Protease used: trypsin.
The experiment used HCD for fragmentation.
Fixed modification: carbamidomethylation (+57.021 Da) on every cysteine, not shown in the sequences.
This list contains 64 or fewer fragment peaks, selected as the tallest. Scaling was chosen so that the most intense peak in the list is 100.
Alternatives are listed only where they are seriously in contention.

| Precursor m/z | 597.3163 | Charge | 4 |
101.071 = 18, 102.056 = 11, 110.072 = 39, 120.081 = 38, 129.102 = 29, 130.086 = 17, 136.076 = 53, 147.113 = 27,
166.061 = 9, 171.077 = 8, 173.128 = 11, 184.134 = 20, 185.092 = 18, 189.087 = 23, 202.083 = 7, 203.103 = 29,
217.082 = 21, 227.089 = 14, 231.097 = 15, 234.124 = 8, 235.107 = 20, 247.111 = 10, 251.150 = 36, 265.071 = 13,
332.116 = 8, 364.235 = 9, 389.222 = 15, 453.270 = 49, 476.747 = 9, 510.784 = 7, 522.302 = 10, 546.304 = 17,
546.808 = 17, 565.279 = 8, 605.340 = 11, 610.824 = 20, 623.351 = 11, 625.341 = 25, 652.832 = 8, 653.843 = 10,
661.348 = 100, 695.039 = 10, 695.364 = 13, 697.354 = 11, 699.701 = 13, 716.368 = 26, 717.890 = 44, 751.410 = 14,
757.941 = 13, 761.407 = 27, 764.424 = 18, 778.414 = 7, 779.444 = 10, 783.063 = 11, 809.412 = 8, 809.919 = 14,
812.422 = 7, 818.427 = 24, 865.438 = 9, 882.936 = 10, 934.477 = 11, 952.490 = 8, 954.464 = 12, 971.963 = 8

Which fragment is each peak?
147.113 = y(1), 453.270 = y(7)++, 510.784 = y(8)++, 546.304 = y(9)++, 610.824 = y(10)++, 661.348 = y(11)++, 717.890 = y(12)++, 761.407 = y(13)++, 818.427 = y(14)++, 251.150 = b(2), 364.235 = b(3), 522.302 = b(5), 623.351 = b(6), 751.410 = b(7), 952.490 = b(9), 476.747 = b(9)++, 129.102 = y(1)-H2O, 130.086 = y(1)-NH3, 652.832 = y(11)-NH3++, 809.919 = y(14)-NH3++, 605.340 = b(6)-H2O, 934.477 = b(9)-H2O, 185.092 = internal-TT-H2O, 202.083 = internal-NS, 203.103 = internal-TT, 231.097 = internal-TE, 101.071 = immonium Q, 102.056 = immonium E, 110.072 = immonium H, 120.081 = immonium F, 546.808 = y(9)++ isotope

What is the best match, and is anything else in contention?
* LHLGTTQNSLTEADFRELGRK	99%

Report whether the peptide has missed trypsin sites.
Total missed: 2 (after R16 and R20).

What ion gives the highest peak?
The identity of the m/z 661.348 peak is y(11)++: the last 11 residues (TEADFRELGRK), charge 2+.

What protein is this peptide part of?
Vacuolar protein sorting-associated protein 4B (VPS4B, O75351), residues 312 to 332.